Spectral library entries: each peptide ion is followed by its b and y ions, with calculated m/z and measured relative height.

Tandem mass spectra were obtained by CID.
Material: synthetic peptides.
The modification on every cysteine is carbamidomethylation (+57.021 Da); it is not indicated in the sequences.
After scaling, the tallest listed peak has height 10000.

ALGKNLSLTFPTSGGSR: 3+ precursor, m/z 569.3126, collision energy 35
175.119;15 y1 | 185.128;109 b2 | 232.117;9 y5(2+) | 242.150;14 b3
242.648;14 b5(2+) | 262.151;34 y2 | 299.190;66 b6(2+) | 319.172;77 y3
331.167;3608 y7(2+) | 342.706;34 b7(2+) | 370.245;493 b4 | 376.194;699 y4
399.248;95 b8(2+) | 404.701;1743 y8(2+) | 449.771;1251 b9(2+) | 455.225;474 y9(2+)
463.226;549 y5 | 484.288;33 b5 | 511.767;276 y10(2+) | 523.306;2612 b10(2+)
555.283;155 y11(2+) | 564.274;329 y6 | 597.372;225 b6 | 622.356;303 b12(2+)
661.326;10000 y7 | 665.872;830 b13(2+) | 668.846;17 y13(2+) | 684.404;230 b7
694.383;143 b14(2+) | 722.893;40 b15(2+) | 761.405;868 y15(2+) | 766.409;60 b16(2+)
797.488;578 b8 | 808.395;741 y8 | 817.947;28 y16(2+) | 898.536;1083 b9
909.442;331 y9 | 1022.527;52 y10 | 1045.604;1462 b10

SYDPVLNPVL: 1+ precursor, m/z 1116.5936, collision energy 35
328.223;238 y3 | 366.130;53 b3 | 442.266;1224 y4 | 463.182;164 b4
555.350;477 y5 | 562.251;358 b5 | 654.419;13 y6 | 675.335;1249 b6
751.471;2256 y7 | 789.378;10000 b7 | 866.498;1133 y8 | 886.430;517 b8
985.499;3430 b9 | 1029.562;8 y9

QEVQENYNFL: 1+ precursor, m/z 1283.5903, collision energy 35
357.177;343 b3 | 556.277;826 y4 | 614.278;2703 b5 | 728.321;1344 b6
799.362;1212 y6 | 891.384;2566 b7 | 927.421;3730 y7 | 1005.427;5645 b8
1026.489;1357 y8 | 1152.496;10000 b9

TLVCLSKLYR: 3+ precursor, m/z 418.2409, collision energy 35
175.119;11 y1 | 215.139;822 b2 | 226.137;6 y3(2+) | 290.184;37 y4(2+)
314.207;45 b3 | 333.700;38 y5(2+) | 338.182;48 y2 | 390.242;34 y6(2+)
401.728;24 b7(2+) | 451.266;79 y3 | 458.270;18 b8(2+) | 470.258;305 y7(2+)
474.238;9 b4 | 519.792;10000 y8(2+) | 539.802;5 b9(2+) | 576.334;563 y9(2+)
579.361;16 y4 | 587.322;19 b5 | 666.393;12 y5 | 674.354;26 b6
779.477;13 y6 | 802.449;12 b7 | 915.533;1 b8 | 939.508;1 y7

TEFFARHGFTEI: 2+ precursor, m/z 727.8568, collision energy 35
231.098;1080 b2 | 261.145;125 y2 | 352.174;117 y6(2+) | 362.192;411 y3
376.690;44 b6(2+) | 378.166;905 b3 | 430.225;29 y7(2+) | 445.219;117 b7(2+)
465.743;155 y8(2+) | 473.730;899 b8(2+) | 509.261;423 y4 | 525.234;490 b4
539.277;2898 y9(2+) | 547.264;3914 b9(2+) | 566.282;172 y5 | 596.271;2054 b5
597.788;2629 b10(2+) | 612.812;7163 y10(2+) | 662.309;10000 b11(2+) | 677.333;448 y11(2+)
703.341;1965 y6 | 752.373;2573 b6 | 859.442;1963 y7 | 889.432;2644 b7
930.479;2605 y8 | 946.453;1781 b8 | 1077.548;1992 y9 | 1093.521;2825 b9
1194.569;213 b10 | 1224.616;1120 y10 | 1323.612;80 b11 | 1353.659;11 y11

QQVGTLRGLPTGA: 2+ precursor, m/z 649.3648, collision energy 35
248.124;289 y3 | 257.124;448 b2 | 336.195;3 y7(2+) | 345.177;10000 y4
356.193;299 b3 | 392.227;15 b7(2+) | 413.214;81 b4 | 420.738;10 b8(2+)
443.261;15 y9(2+) | 458.261;236 y5 | 471.772;136 y10(2+) | 477.280;81 b9(2+)
514.262;120 b5 | 515.282;582 y6 | 521.306;701 y11(2+) | 525.806;92 b10(2+)
576.330;585 b11(2+) | 585.336;145 y12(2+) | 604.841;439 b12(2+) | 627.346;192 b6
671.383;801 y7 | 783.447;490 b7 | 784.468;1215 y8 | 840.469;90 b8
885.515;353 y9 | 942.537;1980 y10 | 953.553;5659 b9 | 1041.605;1781 y11
1050.605;19 b10 | 1151.653;15 b11 | 1169.664;19 y12 | 1208.675;2 b12

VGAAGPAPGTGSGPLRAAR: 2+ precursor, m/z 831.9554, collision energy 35
246.156;461 y2 | 299.171;448 b4 | 317.193;2366 y3 | 356.193;627 b5
453.246;1132 b6 | 473.294;544 y4 | 493.281;593 y10(2+) | 521.791;154 y11(2+)
524.283;2290 b7 | 570.318;8872 y12(2+) | 586.378;486 y5 | 605.836;462 y13(2+)
621.336;193 b8 | 654.363;7764 y14(2+) | 678.357;764 b9 | 682.873;10000 y15(2+)
709.381;667 b17(2+) | 718.392;7559 y16(2+) | 740.453;1919 y7 | 744.900;1063 b18(2+)
753.910;4465 y17(2+) | 779.405;1116 b10 | 782.421;2942 y18(2+) | 827.485;87 y8
836.426;99 b11 | 884.506;1830 y9 | 923.458;359 b12 | 980.480;398 b13
985.554;723 y10 | 1042.575;576 y11 | 1077.532;303 b14 | 1139.628;5078 y12
1190.616;757 b15 | 1210.665;376 y13 | 1307.718;920 y14 | 1346.718;2944 b16
1364.739;454 y15 | 1417.755;936 b17 | 1435.776;26 y16 | 1488.792;7905 b18
1506.814;2959 y17

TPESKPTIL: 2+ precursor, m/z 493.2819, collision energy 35
199.108;1136 b2 | 245.186;330 y2 | 272.142;5 b5(2+) | 286.194;6 y5(2+)
328.150;629 b3 | 346.234;53 y3 | 371.193;125 b7(2+) | 394.232;74 y7(2+)
415.182;385 b4 | 427.735;3120 b8(2+) | 442.758;10000 y8(2+) | 443.286;10000 y4
543.277;591 b5 | 571.381;452 y5 | 640.330;151 b6 | 658.413;1746 y6
741.378;583 b7 | 787.456;2177 y7 | 854.462;1738 b8 | 884.509;278 y8

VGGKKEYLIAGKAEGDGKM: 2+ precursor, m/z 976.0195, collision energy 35
335.175;699 y3 | 342.214;384 b4 | 450.202;139 y4 | 470.309;331 b5
482.232;37 y10(2+) | 507.223;949 y5 | 558.824;80 b11(2+) | 595.316;108 y12(2+)
599.351;511 b6 | 622.872;276 b12(2+) | 636.266;411 y6 | 658.390;149 b13(2+)
707.303;1949 y7 | 722.912;600 b14(2+) | 741.369;55 y14(2+) | 751.422;148 b15(2+)
762.414;1418 b7 | 805.416;460 y15(2+) | 808.936;3613 b16(2+) | 835.398;726 y8
837.446;574 b17(2+) | 869.464;352 y16(2+) | 875.499;2625 b8 | 892.419;4880 y9
897.975;977 y17(2+) | 901.494;10000 b18(2+) | 926.485;896 y18(2+) | 963.456;2668 y10
988.583;2954 b9 | 1059.620;3687 b10 | 1076.541;2756 y11 | 1116.641;676 b11
1189.625;1727 y12 | 1244.736;1997 b12 | 1315.773;863 b13 | 1352.688;1772 y13
1444.816;1901 b14 | 1481.730;1653 y14 | 1501.837;208 b15 | 1609.825;875 y15
1616.864;2467 b16 | 1673.886;78 b17

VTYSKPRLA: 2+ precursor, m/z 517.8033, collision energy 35
201.123;1081 b2 | 203.139;375 y2 | 290.160;20 b5(2+) | 292.698;159 y5(2+)
336.214;271 y6(2+) | 359.240;101 y3 | 364.187;171 b3 | 416.737;771 b7(2+)
417.745;10000 y7(2+) | 451.219;928 b4 | 456.293;5732 y4 | 468.269;3914 y8(2+)
473.279;4507 b8(2+) | 579.314;251 b5 | 584.388;1110 y5 | 671.420;3059 y6
676.366;18 b6 | 832.468;727 b7 | 834.483;2307 y7 | 935.531;176 y8
945.552;93 b8

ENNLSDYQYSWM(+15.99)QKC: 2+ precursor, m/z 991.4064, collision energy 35
307.143;496 y2 | 358.136;426 b3 | 435.202;787 y3 | 471.220;570 b4
558.252;327 b5 | 582.237;3872 y4 | 655.271;1752 y9(2+) | 673.279;645 b6
712.784;282 y10(2+) | 756.300;528 y11(2+) | 768.317;4307 y5 | 812.842;790 y12(2+)
836.342;1351 b7 | 855.349;10000 y6 | 869.864;1848 y13(2+) | 902.386;746 b14(2+)
926.885;878 y14(2+) | 964.401;3210 b8 | 1018.412;6699 y7 | 1127.464;1764 b9
1146.471;3445 y8 | 1214.496;1500 b10 | 1309.534;3208 y9 | 1400.575;923 b11
1424.561;2430 y10 | 1511.593;4788 y11 | 1547.611;480 b12 | 1624.677;583 y12
1675.669;640 b13 | 1738.720;540 y13 | 1803.764;125 b14 | 1852.763;12 y14

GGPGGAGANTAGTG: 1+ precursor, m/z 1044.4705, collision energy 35
305.146;47 y4 | 326.146;79 b5 | 397.183;416 b6 | 406.193;90 y5
454.204;306 b7 | 520.236;374 y6 | 525.242;1174 b8 | 591.273;362 y7
639.284;1054 b9 | 648.295;875 y8 | 719.332;695 y9 | 740.332;1707 b10
776.353;3896 y10 | 811.369;3606 b11 | 833.375;1444 y11 | 868.391;1128 b12
930.428;10000 y12 | 969.438;2798 b13 | 987.449;245 y13

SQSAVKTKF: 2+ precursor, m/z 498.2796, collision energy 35
166.086;588 y1 | 216.098;4741 b2 | 262.166;4 y4(2+) | 294.181;617 y2
301.169;15 b6(2+) | 303.130;1008 b3 | 311.700;64 y5(2+) | 347.218;45 y6(2+)
374.167;458 b4 | 390.734;1252 y7(2+) | 395.229;1069 y3 | 415.740;1749 b8(2+)
473.235;912 b5 | 523.324;2202 y4 | 601.330;226 b6 | 622.392;2316 y5
693.429;2644 y6 | 702.378;1009 b7 | 780.461;10000 y7 | 830.473;1244 b8
908.520;7 y8